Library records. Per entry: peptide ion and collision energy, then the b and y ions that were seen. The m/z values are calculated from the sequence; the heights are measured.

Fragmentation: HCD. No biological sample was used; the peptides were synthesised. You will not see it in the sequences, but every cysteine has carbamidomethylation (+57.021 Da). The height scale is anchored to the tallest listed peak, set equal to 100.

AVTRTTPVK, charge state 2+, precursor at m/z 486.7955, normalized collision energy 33
[147.113,86] <y1>,
[171.113,13] <b2>,
[315.682,15] <b6^2>,
[343.234,21] <y3>,
[364.208,24] <b7^2>,
[428.262,11] <b4>,
[529.309,8] <b5>,
[630.357,100] <b6>,
[802.478,30] <y7>,
[826.478,78] <b8>

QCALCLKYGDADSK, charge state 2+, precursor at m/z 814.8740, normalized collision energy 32
[147.113,24] <y1>,
[234.145,100] <y2>,
[289.096,30] <b2>,
[349.172,17] <y3>,
[360.134,33] <b3>,
[420.209,35] <y4>,
[473.218,20] <b4>,
[535.236,13] <y5>,
[578.769,9] <y10^2>,
[592.257,39] <y6>,
[633.248,4] <b5>,
[635.311,11] <y11^2>,
[670.829,9] <y12^2>,
[741.821,9] <b13^2>,
[746.332,4] <b6>,
[750.845,13] <y13^2>,
[755.321,78] <y7>,
[883.416,54] <y8>,
[996.500,37] <y9>,
[1037.491,4] <b8>,
[1156.530,46] <y10>,
[1269.614,26] <y11>,
[1340.651,22] <y12>

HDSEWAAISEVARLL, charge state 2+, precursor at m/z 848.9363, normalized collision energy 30
[253.093,100] <b2>,
[340.125,17] <b3>,
[469.168,33] <b4>,
[472.324,6] <y4>,
[655.247,25] <b5>,
[726.284,28] <b6>,
[971.588,39] <y9>,
[1042.625,42] <y10>,
[1228.705,25] <y11>,
[1357.747,14] <y12>,
[1444.779,43] <y13>,
[1559.806,18] <y14>

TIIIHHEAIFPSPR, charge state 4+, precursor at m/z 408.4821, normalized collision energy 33
[175.119,24] <y1>,
[215.139,31] <b2>,
[228.632,23] <y4^2>,
[272.172,45] <y2>,
[302.166,2] <y5^2>,
[328.223,6] <b3>,
[358.216,1] <b6^2>,
[359.204,31] <y3>,
[422.737,18] <b7^2>,
[456.257,100] <y4>,
[458.256,40] <b8^2>,
[458.748,19] <y8^2>,
[514.798,6] <b9^2>,
[578.366,3] <b5>,
[603.325,6] <y5>,
[715.425,3] <b6>,
[716.409,2] <y6>,
[844.468,6] <b7>,
[915.505,18] <b8>,
[1028.589,4] <b9>

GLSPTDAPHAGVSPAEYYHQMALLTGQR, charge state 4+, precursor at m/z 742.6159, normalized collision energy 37
[171.113,98] <b2>,
[175.119,27] <y1>,
[258.145,25] <b3>,
[303.178,3] <y2>,
[360.199,18] <y3>,
[461.247,38] <y4>,
[571.272,3] <b6>,
[574.331,37] <y5>,
[577.809,32] <y10^2>,
[642.309,3] <b7>,
[644.320,2] <b14^2>,
[687.415,37] <y6>,
[739.362,2] <b8>,
[740.872,11] <y12^2>,
[743.701,9] <y20^3>,
[744.360,9] <b16^2>,
[758.452,53] <y7>,
[776.051,8] <y21^3>,
[805.393,8] <y13^2>,
[836.406,5] <b24^3>,
[838.073,2] <y23^3>,
[840.912,4] <y14^2>,
[871.755,3] <y24^3>,
[889.492,100] <y8>,
[904.106,3] <y25^3>,
[932.954,20] <y16^2>,
[947.458,2] <b10>,
[982.488,6] <y17^2>,
[1010.999,17] <y18^2>,
[1017.551,96] <y9>,
[1046.518,17] <y19^2>,
[1115.047,8] <y20^2>,
[1154.610,56] <y10>,
[1317.673,29] <y11>,
[1480.737,13] <y12>,
[1609.779,4] <y13>,
[1680.816,3] <y14>,
[1777.869,7] <y15>,
[1864.901,3] <y16>

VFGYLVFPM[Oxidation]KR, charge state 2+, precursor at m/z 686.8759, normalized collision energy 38
[175.119,41] <y1>,
[247.144,86] <b2>,
[303.214,16] <y2>,
[304.166,100] <b3>,
[347.689,10] <y5^2>,
[397.223,4] <y6^2>,
[450.249,4] <y3>,
[453.765,6] <y7^2>,
[467.229,11] <b4>,
[535.297,14] <y8^2>,
[547.302,65] <y4>,
[563.807,4] <y9^2>,
[580.313,10] <b5>,
[637.342,4] <y10^2>,
[694.370,77] <y5>,
[793.439,71] <y6>,
[906.523,35] <y7>,
[1069.586,5] <y8>,
[1126.608,21] <y9>,
[1273.676,1] <y10>

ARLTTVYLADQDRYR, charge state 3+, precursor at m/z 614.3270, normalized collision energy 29
[175.119,14] <y1>,
[247.645,71] <y3^2>,
[369.188,100] <y5^2>,
[642.393,29] <b6>,
[750.876,14] <y12^2>,
[805.457,29] <b7>,
[807.418,29] <y13^2>,
[1104.605,14] <b10>

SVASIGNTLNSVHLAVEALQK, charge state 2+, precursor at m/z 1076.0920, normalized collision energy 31
[147.113,25] <y1>,
[187.108,88] <b2>,
[258.145,100] <b3>,
[275.171,49] <y2>,
[345.177,84] <b4>,
[388.255,43] <y3>,
[458.261,10] <b5>,
[459.293,58] <y4>,
[515.282,8] <b6>,
[588.335,60] <y5>,
[629.325,8] <b7>,
[654.867,8] <y12^2>,
[687.404,40] <y6>,
[697.375,5] <b14^2>,
[711.409,8] <y13^2>,
[730.373,19] <b8>,
[758.441,68] <y7>,
[761.933,8] <y14^2>,
[818.954,14] <y15^2>,
[843.457,6] <b9>,
[846.949,4] <b17^2>,
[847.465,57] <y16^2>,
[871.525,47] <y8>,
[882.468,10] <b18^2>,
[904.007,35] <y17^2>,
[939.010,17] <b19^2>,
[947.523,36] <y18^2>,
[957.500,6] <b10>,
[983.042,39] <y19^2>,
[1008.584,96] <y9>,
[1044.532,9] <b11>,
[1107.652,34] <y10>,
[1194.684,40] <y11>,
[1280.659,21] <b13>,
[1308.727,71] <y12>,
[1393.743,22] <b14>,
[1421.811,48] <y13>,
[1464.781,19] <b15>,
[1522.859,23] <y14>,
[1563.849,17] <b16>,
[1636.902,18] <y15>,
[1692.891,10] <b17>,
[1693.923,88] <y16>,
[1763.929,9] <b18>,
[1807.007,10] <y17>,
[1877.013,10] <b19>,
[1894.039,5] <y18>

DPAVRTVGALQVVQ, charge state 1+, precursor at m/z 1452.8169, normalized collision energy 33
[539.294,1] <b5>,
[1240.737,3] <y12>,
[1306.748,3] <b13>,
[1337.790,100] <y13>

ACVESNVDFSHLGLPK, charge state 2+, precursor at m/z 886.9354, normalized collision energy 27
[147.113,7] <y1>,
[232.075,100] <b2>,
[244.166,97] <y2>,
[331.143,54] <b3>,
[357.250,10] <y3>,
[414.271,23] <y4>,
[460.186,29] <b4>,
[527.355,15] <y5>,
[547.218,10] <b5>,
[657.346,17] <y12^2>,
[664.414,13] <y6>,
[721.867,17] <y13^2>,
[751.446,24] <y7>,
[760.329,21] <b7>,
[771.402,52] <y14^2>,
[851.417,20] <y15^2>,
[875.356,8] <b8>,
[898.515,42] <y8>,
[1013.541,89] <y9>,
[1112.610,42] <y10>,
[1226.653,38] <y11>,
[1246.516,7] <b11>,
[1313.685,95] <y12>,
[1359.600,16] <b12>,
[1416.621,7] <b13>,
[1442.727,75] <y13>,
[1529.705,54] <b14>,
[1541.796,38] <y14>

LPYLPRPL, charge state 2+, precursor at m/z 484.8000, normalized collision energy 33
[211.144,13] <b2>,
[229.155,5] <y2>,
[241.658,2] <y4^2>,
[374.207,22] <b3>,
[385.256,3] <y3>,
[428.258,58] <y7^2>,
[482.309,100] <y4>,
[487.292,3] <b4>,
[595.393,65] <y5>,
[758.456,96] <y6>,
[855.509,33] <y7>

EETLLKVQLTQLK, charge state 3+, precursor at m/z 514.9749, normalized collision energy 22
[147.113,2] <y1>,
[259.092,8] <b2>,
[260.197,2] <y2>,
[301.697,1] <y5^2>,
[360.140,1] <b3>,
[365.727,2] <y6^2>,
[388.255,2] <y3>,
[415.261,4] <y7^2>,
[479.308,71] <y8^2>,
[489.303,9] <y4>,
[535.850,100] <y9^2>,
[592.392,32] <y10^2>,
[602.387,13] <y5>,
[642.916,55] <y11^2>,
[707.437,2] <y12^2>,
[730.446,6] <y6>,
[829.514,4] <y7>

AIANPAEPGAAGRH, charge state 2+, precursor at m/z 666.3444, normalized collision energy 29
[156.077,5] <y1>,
[185.128,27] <b2>,
[256.166,16] <b3>,
[333.178,3] <y7^2>,
[369.199,3] <y3>,
[370.208,16] <b4>,
[397.699,1] <y8^2>,
[440.236,4] <y4>,
[467.261,2] <b5>,
[481.744,41] <y10^2>,
[511.274,2] <y5>,
[538.298,3] <b6>,
[538.765,12] <y11^2>,
[568.295,3] <y6>,
[574.284,10] <y12^2>,
[665.348,100] <y7>,
[667.341,8] <b7>,
[794.390,14] <y8>,
[865.427,8] <y9>,
[962.480,55] <y10>,
[963.489,16] <b11>,
[1076.523,6] <y11>,
[1147.560,7] <y12>,
[1176.612,2] <b13>

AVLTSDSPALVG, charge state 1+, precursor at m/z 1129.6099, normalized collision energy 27
[171.113,6] <b2>,
[284.197,15] <b3>,
[288.192,6] <y3>,
[385.245,20] <b4>,
[456.282,100] <y5>,
[472.277,6] <b5>,
[543.314,16] <y6>,
[587.304,16] <b6>,
[674.336,54] <b7>,
[745.373,2] <y8>,
[771.388,28] <b8>,
[842.425,58] <b9>,
[846.420,4] <y9>,
[955.509,56] <b10>,
[959.504,2] <y10>,
[1054.578,34] <b11>